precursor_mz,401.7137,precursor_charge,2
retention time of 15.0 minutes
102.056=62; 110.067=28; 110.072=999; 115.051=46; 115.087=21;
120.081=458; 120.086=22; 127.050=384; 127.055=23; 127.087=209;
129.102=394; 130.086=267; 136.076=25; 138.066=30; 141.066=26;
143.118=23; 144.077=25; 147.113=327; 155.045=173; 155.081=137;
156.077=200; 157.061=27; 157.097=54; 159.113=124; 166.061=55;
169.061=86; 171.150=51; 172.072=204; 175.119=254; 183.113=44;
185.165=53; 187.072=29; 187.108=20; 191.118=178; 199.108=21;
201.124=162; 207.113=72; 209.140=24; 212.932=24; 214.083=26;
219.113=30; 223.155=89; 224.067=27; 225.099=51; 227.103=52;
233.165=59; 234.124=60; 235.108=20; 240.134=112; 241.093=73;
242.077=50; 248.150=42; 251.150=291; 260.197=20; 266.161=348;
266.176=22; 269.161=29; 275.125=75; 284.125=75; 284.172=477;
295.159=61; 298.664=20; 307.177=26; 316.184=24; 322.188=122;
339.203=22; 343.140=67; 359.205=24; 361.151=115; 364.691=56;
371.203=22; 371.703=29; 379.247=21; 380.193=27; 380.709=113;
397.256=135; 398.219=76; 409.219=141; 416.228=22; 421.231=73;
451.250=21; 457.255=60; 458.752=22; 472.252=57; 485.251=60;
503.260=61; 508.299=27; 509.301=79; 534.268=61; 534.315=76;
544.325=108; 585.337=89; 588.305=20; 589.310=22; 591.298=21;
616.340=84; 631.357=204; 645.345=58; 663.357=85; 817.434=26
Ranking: {"GNSFLHK": 0.99}
Mods: none
Monoisotopic mass: 801.4133 Da
Mass error: -0.6 ppm
Bond coverage: 5 of 6
Species: Homo sapiens
Cleavage: one end was not made by the enzyme
Ions assigned: 147.113 -> y1+, 284.172 -> y2+, 397.256 -> y3+, 544.325 -> y4+, 631.357 -> y5+, 316.184 -> y5++, 172.072 -> b2+, 129.102 -> y1-H2O+, 130.086 -> y1-NH3+, 266.161 -> y2-H2O+, 379.247 -> y3-H2O+, 307.177 -> y5-H2O++, 364.691 -> y6-NH3++, 155.045 -> b2-NH3+, 241.093 -> b3-H2O+, 242.077 -> b3-NH3+, 144.077 -> a2+, 398.219 -> FLH internal, 485.251 -> SFLH internal, 110.072 -> imm(H), 120.081 -> imm(F)

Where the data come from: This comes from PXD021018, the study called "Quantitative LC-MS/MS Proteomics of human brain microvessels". Material from Homo sapiens was analysed. The protease used was trypsin. The peptide ions were fragmented by HCD; the mass spectrometer was Q Exactive HF.